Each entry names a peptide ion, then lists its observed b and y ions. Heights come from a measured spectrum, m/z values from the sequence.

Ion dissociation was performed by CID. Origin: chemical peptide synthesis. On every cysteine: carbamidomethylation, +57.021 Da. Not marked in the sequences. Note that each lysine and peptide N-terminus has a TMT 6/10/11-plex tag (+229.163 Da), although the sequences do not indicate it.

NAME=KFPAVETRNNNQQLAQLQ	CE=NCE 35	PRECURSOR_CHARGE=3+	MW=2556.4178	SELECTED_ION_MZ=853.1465
# m/e, rel. int., annotation
260.160, 3, y2
388.219, 2, y3
459.256, 2, y4
565.852, 3, b6²⁺
572.340, 2, y5
694.427, 5, b8²⁺
700.399, 19, y6
751.448, 5, b9²⁺
808.470, 6, b10²⁺
831.549, 3, b3
865.491, 6, b11²⁺
929.520, 14, b12²⁺
986.006, 2, y17²⁺
993.550, 30, b13²⁺
1050.092, 60, b14²⁺
1085.610, 79, b15²⁺
1130.697, 2, b6
1149.640, 100, b16²⁺
1206.182, 41, b17²⁺
//

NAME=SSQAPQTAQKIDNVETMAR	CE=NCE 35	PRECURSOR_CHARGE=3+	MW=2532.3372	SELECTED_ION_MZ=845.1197
# m/e, rel. int., annotation
317.202, 4, b1
377.197, 3, y3
404.234, 5, b2
468.216, 1, y8²⁺
478.244, 33, y4
532.293, 29, b3
603.330, 49, b4
607.287, 4, y5
700.383, 3, b5
703.387, 12, y10²⁺
706.355, 10, y6
743.425, 52, b10²⁺
767.416, 16, y11²⁺
799.967, 12, b11²⁺
802.935, 21, y12²⁺
820.398, 100, y7
828.441, 21, b6
853.459, 5, y13²⁺
857.480, 82, b12²⁺
914.502, 22, b13²⁺
917.488, 4, y14²⁺
929.489, 8, b7
935.425, 26, y8
964.036, 12, b14²⁺
966.015, 66, y15²⁺
1000.526, 10, b8
1001.533, 30, y16²⁺
1028.557, 48, b15²⁺
1048.509, 30, y9
1065.562, 8, y17²⁺
1079.081, 8, b16²⁺
1109.078, 29, y18²⁺
1128.585, 11, b9
1144.601, 15, b17²⁺
1180.120, 79, b18²⁺
1405.767, 3, y10
1485.843, 1, b10
1533.826, 5, y11
//

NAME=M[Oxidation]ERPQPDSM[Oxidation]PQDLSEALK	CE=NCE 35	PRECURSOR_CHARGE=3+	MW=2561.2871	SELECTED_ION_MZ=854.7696
# m/e, rel. int., annotation
376.276, 29, y1
489.360, 29, y2
560.397, 43, y3
615.351, 29, y9²⁺
667.308, 14, b9²⁺
689.440, 29, y4
776.472, 57, y5
837.377, 71, b12²⁺
838.424, 43, y13²⁺
889.556, 100, y6
893.919, 29, b13²⁺
937.435, 14, b14²⁺
1001.956, 29, b15²⁺
1004.583, 14, y7
1037.475, 14, b16²⁺
1229.694, 29, y9
1463.761, 29, y11
//